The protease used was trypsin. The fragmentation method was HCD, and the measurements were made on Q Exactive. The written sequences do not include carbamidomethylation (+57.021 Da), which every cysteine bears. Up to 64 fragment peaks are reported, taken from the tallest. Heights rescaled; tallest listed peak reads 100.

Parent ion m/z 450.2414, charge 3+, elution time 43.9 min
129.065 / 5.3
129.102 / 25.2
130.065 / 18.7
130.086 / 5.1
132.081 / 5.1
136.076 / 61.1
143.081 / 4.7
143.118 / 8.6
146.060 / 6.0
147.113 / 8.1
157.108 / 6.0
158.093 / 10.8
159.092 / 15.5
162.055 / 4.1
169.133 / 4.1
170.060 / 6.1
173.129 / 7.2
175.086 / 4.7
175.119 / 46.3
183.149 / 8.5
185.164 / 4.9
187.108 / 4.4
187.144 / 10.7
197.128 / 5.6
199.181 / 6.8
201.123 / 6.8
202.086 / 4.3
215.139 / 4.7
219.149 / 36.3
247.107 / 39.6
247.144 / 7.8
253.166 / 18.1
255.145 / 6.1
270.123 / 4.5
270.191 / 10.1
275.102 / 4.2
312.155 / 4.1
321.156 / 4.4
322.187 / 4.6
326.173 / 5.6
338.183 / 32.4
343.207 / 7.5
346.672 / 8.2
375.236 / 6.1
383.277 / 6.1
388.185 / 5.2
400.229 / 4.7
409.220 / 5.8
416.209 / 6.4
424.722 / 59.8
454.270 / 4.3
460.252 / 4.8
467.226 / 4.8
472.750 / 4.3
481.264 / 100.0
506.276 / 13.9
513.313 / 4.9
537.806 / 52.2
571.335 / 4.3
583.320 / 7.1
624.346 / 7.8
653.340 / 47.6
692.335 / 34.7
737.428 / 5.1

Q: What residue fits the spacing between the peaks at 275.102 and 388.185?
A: Difference 113.083, in line with leucine or isoleucine (L/I) (residue mass 113.084).

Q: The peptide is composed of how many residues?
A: Residue count: 10.

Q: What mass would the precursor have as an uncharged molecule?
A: 1347.702 Da, which is the difference m/z − 1.00728 multiplied by 3.

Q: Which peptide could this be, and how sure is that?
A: [-17.0265]-QYLLRPQEYR (prob. 0.99)

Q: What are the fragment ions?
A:
m/z 136.076: imm Y
m/z 157.108: y1-H2O
m/z 158.093: y1-NH3
m/z 175.119: y1
m/z 247.107: a2
m/z 270.191: LR internal
m/z 275.102: b2
m/z 321.156: y2-NH3
m/z 338.183: y2
m/z 346.672: y5^2+
m/z 383.277: LLR internal
m/z 388.185: b3
m/z 416.209: y6-NH3^2+
m/z 424.722: y6^2+
m/z 467.226: y3
m/z 472.750: y7-NH3^2+
m/z 481.264: y7^2+
m/z 537.806: y8^2+
m/z 692.335: y5

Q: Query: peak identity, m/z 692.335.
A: That peak, m/z 692.335, is y5: the last 5 residues (PQEYR), charge 1+.

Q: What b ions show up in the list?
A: b2 and b3.

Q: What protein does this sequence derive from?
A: Gamma-crystallin C (CRYGC, P07315), residues 143 to 152.

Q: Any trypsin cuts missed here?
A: No.